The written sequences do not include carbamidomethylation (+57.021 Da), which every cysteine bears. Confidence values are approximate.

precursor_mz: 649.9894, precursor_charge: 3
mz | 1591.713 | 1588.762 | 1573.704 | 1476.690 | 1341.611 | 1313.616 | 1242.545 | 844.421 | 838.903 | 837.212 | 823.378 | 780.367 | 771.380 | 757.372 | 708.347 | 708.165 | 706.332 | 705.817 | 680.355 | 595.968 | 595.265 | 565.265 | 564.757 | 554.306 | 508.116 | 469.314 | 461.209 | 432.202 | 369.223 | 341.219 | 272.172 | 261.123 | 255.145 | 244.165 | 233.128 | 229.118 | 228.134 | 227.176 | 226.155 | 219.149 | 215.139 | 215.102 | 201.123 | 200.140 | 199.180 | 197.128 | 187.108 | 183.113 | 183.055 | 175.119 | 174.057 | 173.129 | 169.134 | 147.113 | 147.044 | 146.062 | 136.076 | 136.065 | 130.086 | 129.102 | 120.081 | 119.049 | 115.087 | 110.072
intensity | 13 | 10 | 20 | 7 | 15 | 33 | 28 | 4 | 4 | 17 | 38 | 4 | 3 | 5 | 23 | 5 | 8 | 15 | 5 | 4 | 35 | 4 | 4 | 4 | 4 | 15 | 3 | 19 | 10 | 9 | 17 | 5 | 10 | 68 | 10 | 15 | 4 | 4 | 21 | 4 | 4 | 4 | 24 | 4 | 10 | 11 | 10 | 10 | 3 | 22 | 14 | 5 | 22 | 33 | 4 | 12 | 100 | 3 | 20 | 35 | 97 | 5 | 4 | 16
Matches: {"YPVFQQVIDNVYSIPK + a calcium ion in place of two protons (+37.947 Da) (site open)": 0.90}
Neutral mass: 1946.946 Da
Fragment assignments: 147.113 is y_1, 244.165 is y_2, 1588.762 is y_13, 844.421 is y_14++, 261.123 is b_2, 1242.545 is b_10, 1341.611 is b_11, 1591.713 is b_13, 129.102 is y_1-H2O, 130.086 is y_1-NH3, 226.155 is y_2-H2O, 1573.704 is b_13-H2O, 233.128 is a_2, 1313.616 is a_11, 169.134 is int(PV-CO), 173.129 is int(SI-CO), 183.113 is int(SI-H2O), 197.128 is int(PV), 200.140 is int(QV-CO), 201.123 is int(SI), 228.134 is int(QV), 341.219 is int(QVI), 120.081 is immonium F, 136.076 is immonium Y

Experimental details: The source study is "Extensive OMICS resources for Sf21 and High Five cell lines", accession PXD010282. Species in the dataset: Spodoptera frugiperda and Trichoplusia ni. Recorded for this sample: strain: Sf21; material: cells; extract: tryptic peptides, high pH reversed-phase prefractionated; method: MaxQuant Andromeda peak list, HCD FTMS. The proteins underwent trypsin digestion. Peaks come from MaxQuant's processed lists, in which most multiply charged fragments are given as 1+.